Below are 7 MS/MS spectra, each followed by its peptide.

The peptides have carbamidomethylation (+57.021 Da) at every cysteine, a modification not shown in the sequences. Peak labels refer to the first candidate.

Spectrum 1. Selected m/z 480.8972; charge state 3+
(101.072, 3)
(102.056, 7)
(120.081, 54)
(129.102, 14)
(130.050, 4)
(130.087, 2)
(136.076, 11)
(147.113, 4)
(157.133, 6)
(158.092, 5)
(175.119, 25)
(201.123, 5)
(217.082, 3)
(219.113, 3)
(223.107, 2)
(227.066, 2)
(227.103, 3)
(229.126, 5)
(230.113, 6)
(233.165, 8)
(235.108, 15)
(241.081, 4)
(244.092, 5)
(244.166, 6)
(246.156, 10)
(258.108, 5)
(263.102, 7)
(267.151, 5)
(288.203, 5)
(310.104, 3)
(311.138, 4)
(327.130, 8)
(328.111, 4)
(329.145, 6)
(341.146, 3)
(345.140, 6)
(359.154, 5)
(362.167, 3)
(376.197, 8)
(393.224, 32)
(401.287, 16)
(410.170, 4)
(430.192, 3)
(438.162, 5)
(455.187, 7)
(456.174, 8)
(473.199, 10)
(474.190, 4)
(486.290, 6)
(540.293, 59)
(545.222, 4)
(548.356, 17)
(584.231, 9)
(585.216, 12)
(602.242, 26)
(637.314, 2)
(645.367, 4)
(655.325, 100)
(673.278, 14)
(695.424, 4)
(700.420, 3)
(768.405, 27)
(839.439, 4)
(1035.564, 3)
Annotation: a1+ 101.07, immonium E 102.06, immonium F 120.08, y1-NH3+ 158.09, y1+ 175.12, int. DT 217.08, int. FA 219.11, b2-NH3+ 227.07, int. TQ 230.11, int. DF-CO 235.11, b2+ 244.09, y2+ 246.16, int. QE 258.11, int. DF 263.10, b3-H2O+ 327.13, b3-NH3+ 328.11, int. QEA 329.15, int. TQE-H2O 341.15, b3+ 345.14, int. TQE 359.15, y3-NH3+ 376.20, y3+ 393.22, int. DFF 410.17, int. TQEA 430.19, b4-H2O+ 455.19, b4-NH3+ 456.17, b4+ 473.20, y4+ 540.29, b5-H2O+ 584.23, b5-NH3+ 585.22, b5+ 602.24, y5-H2O+ 637.31, y5+ 655.33, b6+ 673.28, y6+ 768.41, y7+ 839.44
Likeliest peptide: QDTQEAIDFFAR
ID confidence: almost certain, 99%
Runners-up: none found
Modified residues: none
Monoisotopic mass: 1439.6681 Da
Intensity explained: 76%
Backbone bonds with an ion: 10 of 11

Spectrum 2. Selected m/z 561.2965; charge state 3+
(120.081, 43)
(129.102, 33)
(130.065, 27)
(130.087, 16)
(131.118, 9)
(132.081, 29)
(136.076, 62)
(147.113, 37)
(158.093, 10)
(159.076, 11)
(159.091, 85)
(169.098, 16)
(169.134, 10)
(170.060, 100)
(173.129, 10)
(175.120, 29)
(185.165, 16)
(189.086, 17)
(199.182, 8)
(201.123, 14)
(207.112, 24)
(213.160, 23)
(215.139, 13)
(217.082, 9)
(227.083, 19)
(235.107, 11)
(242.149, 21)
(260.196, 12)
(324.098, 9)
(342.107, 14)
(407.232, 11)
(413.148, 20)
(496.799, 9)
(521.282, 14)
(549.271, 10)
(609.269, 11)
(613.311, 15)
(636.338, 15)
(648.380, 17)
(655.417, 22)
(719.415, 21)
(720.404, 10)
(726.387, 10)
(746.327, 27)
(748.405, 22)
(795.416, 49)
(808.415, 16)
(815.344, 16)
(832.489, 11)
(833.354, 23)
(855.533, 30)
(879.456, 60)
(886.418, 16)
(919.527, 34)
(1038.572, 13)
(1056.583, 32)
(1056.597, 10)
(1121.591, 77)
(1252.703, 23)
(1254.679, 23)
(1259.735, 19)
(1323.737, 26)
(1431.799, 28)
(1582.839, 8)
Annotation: y1-H2O+ 129.10, y1-NH3+ 130.09, y1+ 147.11, immonium W 159.09, int. AGL 242.15, y2+ 260.20, y3+ 407.23, y6+ 648.38, y7-CH4SO+ 655.42, y7+ 719.42, y15++ 748.41, y8+ 832.49, y9-CH4SO+ 855.53, y9+ 919.53, y10-H2O+ 1038.57, y10+ 1056.58, y12+ 1252.70, y13+ 1323.74, y15-CH4SO+ 1431.80
Likeliest peptide: WGDAPVHSIAAGLM[Oxidation]LK
ID confidence: almost certain, 99%
Runners-up: none found
Modified residues: oxidation on M14
Monoisotopic mass: 1680.8658 Da
Intensity explained: 33%
Backbone bonds with an ion: 11 of 15

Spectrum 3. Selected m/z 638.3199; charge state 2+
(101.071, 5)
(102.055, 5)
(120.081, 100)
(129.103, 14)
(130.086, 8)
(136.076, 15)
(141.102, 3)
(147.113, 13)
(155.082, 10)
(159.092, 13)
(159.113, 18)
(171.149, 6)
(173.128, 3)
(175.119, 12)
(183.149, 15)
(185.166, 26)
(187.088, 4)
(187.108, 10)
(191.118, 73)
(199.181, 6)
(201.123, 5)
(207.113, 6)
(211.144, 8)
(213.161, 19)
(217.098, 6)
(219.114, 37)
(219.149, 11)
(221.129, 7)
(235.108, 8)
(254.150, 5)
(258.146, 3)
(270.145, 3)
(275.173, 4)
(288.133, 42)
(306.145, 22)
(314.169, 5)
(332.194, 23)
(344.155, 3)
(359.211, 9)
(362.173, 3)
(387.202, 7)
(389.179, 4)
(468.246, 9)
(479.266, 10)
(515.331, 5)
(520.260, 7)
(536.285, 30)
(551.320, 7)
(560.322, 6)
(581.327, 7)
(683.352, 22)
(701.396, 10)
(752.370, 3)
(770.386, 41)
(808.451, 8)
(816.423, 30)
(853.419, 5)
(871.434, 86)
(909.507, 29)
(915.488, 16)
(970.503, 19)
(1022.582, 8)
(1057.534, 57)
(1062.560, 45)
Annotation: immonium Q 101.07, immonium F 120.08, y1-H2O+ 129.10, y1-NH3+ 130.09, y1+ 147.11, int. SV-CO 159.11, int. VT-CO 173.13, int. SV 187.11, a2+ 191.12, int. VT 201.12, int. FS-CO 207.11, int. FS-H2O 217.10, b2+ 219.11, int. FS 235.11, y2-NH3+ 258.15, y2+ 275.17, b3-H2O+ 288.13, b3+ 306.15, y3+ 332.19, b4-H2O+ 387.20, y4+ 479.27, y10-H2O++ 520.26, y5+ 536.29, y6+ 683.35, y7-H2O+ 752.37, y7+ 770.39, y8-H2O+ 853.42, y8+ 871.43, y9+ 970.50, y10+ 1057.53
Likeliest peptide: AFSVTSFGFGQK
ID confidence: almost certain, 99%
Runners-up: none found
Modified residues: none
Monoisotopic mass: 1274.6295 Da
Intensity explained: 65%
Backbone bonds with an ion: 10 of 11

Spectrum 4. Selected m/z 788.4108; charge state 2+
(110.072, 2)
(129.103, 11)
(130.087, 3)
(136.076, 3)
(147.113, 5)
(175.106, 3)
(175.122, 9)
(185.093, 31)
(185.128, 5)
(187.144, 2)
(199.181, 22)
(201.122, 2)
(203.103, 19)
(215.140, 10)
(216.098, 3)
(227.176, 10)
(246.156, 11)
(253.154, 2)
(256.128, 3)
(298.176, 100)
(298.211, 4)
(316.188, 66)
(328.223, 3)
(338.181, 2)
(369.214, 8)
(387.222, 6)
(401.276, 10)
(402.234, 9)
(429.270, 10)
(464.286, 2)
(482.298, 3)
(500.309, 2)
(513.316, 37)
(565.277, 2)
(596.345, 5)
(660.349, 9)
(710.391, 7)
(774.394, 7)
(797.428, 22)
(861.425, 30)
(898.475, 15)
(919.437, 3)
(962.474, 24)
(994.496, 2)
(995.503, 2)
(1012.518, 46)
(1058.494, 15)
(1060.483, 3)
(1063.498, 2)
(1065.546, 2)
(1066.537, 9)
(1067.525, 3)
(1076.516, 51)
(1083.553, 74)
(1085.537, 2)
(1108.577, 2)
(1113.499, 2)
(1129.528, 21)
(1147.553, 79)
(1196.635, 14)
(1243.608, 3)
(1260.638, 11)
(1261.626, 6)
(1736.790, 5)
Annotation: a2+ 175.11, b2-H2O+ 185.09, int. IA 185.13, int. TL-CO 187.14, int. LI-CO 199.18, b2+ 203.10, int. TL 215.14, int. NT 216.10, int. LI 227.18, y2+ 246.16, b3-H2O+ 298.18, int. LIA 298.21, b3+ 316.19, int. TLI 328.22, a4+ 401.28, b4+ 429.27, b5-H2O+ 482.30, b5+ 500.31, y5+ 513.32, y11-H2O++ 565.28, b6-H2O+ 596.35, y6+ 660.35, y7-CH4SO+ 710.39, y7+ 774.39, y8-CH4SO+ 797.43, y8+ 861.43, y9-CH4SO+ 898.48, y9+ 962.47, y10-CH4SO+ 1012.52, y10+ 1076.52, y11-CH4SO+ 1083.55, y11+ 1147.55, y12-CH4SO+ 1196.64, y12-NH3+ 1243.61, y12+ 1260.64
Likeliest peptide: TTLIANTSNM[Oxidation]PVAAR
ID confidence: almost certain, 99%
Runners-up: none found
Modified residues: oxidation on M10
Monoisotopic mass: 1574.8086 Da
Intensity explained: 83%
Backbone bonds with an ion: 10 of 14

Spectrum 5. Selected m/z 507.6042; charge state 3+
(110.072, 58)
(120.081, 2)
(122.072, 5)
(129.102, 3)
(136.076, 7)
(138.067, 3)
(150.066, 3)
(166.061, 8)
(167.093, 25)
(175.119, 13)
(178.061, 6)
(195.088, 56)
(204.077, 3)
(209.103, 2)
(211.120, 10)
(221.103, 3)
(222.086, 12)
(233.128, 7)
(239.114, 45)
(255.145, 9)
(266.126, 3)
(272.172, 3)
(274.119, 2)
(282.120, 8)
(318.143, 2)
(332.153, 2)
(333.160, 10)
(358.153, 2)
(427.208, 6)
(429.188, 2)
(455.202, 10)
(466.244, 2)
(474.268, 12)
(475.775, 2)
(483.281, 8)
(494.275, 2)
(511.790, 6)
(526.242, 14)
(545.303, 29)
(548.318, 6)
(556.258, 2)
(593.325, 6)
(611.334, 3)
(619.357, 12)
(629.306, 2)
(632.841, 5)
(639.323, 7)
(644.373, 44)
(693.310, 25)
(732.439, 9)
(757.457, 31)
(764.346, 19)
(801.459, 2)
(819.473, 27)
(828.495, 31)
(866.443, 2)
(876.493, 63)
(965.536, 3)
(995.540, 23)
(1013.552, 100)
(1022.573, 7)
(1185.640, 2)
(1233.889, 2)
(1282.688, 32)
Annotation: immonium H 110.07, immonium Y 136.08, int. GH-CO 167.09, y1+ 175.12, int. GH 195.09, int. HA 209.10, a2+ 211.12, b2-H2O+ 221.10, b2+ 239.11, int. GHA 266.13, int. PYG 318.14, int. YGH 358.15, int. YGHA 429.19, int. HPYG 455.20, y4+ 474.27, y9++ 483.28, y10++ 511.79, int. PYGHA 526.24, y5+ 545.30, b5+ 556.26, y11++ 593.33, y12-H2O++ 632.84, int. PYGHAI 639.32, y6+ 644.37, b6+ 693.31, y7+ 757.46, b7+ 764.35, y8+ 828.50, y10+ 1022.57, y11+ 1185.64, y12+ 1282.69
Likeliest peptide: THPYGHAIVAGIER
ID confidence: almost certain, 99%
Runners-up: none found
Modified residues: none
Monoisotopic mass: 1519.7896 Da
Intensity explained: 60%
Backbone bonds with an ion: 10 of 13

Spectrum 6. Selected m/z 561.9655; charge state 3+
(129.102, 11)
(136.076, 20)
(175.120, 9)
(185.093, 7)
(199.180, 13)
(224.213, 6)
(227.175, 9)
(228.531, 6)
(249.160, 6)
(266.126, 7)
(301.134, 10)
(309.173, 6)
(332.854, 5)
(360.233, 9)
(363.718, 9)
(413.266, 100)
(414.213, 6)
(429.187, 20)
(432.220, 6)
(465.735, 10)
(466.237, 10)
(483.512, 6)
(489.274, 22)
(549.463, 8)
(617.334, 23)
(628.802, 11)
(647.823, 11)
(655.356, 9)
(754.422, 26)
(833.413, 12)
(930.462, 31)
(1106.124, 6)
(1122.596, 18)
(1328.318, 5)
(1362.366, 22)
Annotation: immonium Y 136.08, y1+ 175.12, int. PS 185.09, a2+ 199.18, b2+ 227.18, int. HQ 266.13, y5++ 309.17, y3+ 360.23, int. LYH 414.21, int. YHQ 429.19, y11+++ 432.22, y8++ 465.74, y8++ isotope 466.24, y4+ 489.27, y5+ 617.33, y11++ 647.82, b5+ 655.36, b6+ 754.42, y7+ 833.41, y8+ 930.46
Likeliest peptide: LLYHQVPSEQEGKR
ID confidence: almost certain, 99%
Runners-up: none found
Modified residues: none
Monoisotopic mass: 1682.8740 Da
Intensity explained: 54%
Backbone bonds with an ion: 9 of 13

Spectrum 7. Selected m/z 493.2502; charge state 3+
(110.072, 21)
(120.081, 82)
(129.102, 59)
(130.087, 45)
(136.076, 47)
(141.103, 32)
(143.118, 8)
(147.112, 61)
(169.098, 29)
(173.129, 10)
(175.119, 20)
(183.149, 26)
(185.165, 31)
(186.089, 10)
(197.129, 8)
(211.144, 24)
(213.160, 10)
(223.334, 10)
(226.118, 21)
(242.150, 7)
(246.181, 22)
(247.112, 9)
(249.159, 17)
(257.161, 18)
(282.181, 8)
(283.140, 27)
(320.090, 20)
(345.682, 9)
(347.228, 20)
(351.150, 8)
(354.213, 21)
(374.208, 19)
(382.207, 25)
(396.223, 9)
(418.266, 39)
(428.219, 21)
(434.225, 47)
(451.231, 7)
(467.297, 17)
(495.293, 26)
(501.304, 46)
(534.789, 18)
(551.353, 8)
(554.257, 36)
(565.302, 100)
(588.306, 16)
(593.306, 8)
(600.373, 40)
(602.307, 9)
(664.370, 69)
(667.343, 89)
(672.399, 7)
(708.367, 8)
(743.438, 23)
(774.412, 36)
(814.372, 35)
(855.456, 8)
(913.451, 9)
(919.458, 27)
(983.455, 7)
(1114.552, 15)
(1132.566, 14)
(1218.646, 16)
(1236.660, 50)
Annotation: y1-H2O+ 129.10, y1-NH3+ 130.09, y1+ 147.11, a2+ 183.15, int. AGG 186.09, b2+ 211.14, int. PAG 226.12, y2+ 246.18, b3+ 282.18, int. PAGG 283.14, int. GDM[Oxidation] 320.09, y3+ 347.23, int. PAGGV 382.21, b5+ 396.22, y4+ 418.27, a6+ 467.30, b6+ 495.29, y5-CH4SO+ 501.30, y5+ 565.30, y6-CH4SO+ 600.37, y6+ 664.37, b8+ 667.34, b9+ 814.37, b10+ 913.45, y9-CH4SO+ 919.46, y9+ 983.46, y12-CH4SO+ 1132.57
Likeliest peptide: LPAGGVGDM[Oxidation]VM[Oxidation]ATVK
ID confidence: almost certain, 99%
Runners-up: none found
Modified residues: oxidation on M9 and oxidation on M11
Monoisotopic mass: 1476.7316 Da
Intensity explained: 54%
Backbone bonds with an ion: 11 of 14

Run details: Species sampled: Sordaria macrospora. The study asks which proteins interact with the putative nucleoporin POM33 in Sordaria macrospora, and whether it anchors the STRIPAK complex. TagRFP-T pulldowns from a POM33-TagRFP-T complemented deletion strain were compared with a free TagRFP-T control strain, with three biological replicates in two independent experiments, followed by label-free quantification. Mycelium grown 3 d in liquid BMM; anti-TagRFP-T immunoprecipitation on Protein G Dynabeads; SDS-PAGE, lanes cut into 4 pieces, tryptic in-gel digestion, C18 StageTips; nanoLC C18 94 min gradient, Q Exactive HF, top10 HCD DDA; MaxQuant LFQ. Cleavage enzyme: trypsin. The peptides were measured on Q Exactive HF. Peaks come from MaxQuant's processed lists, in which most multiply charged fragments are given as 1+.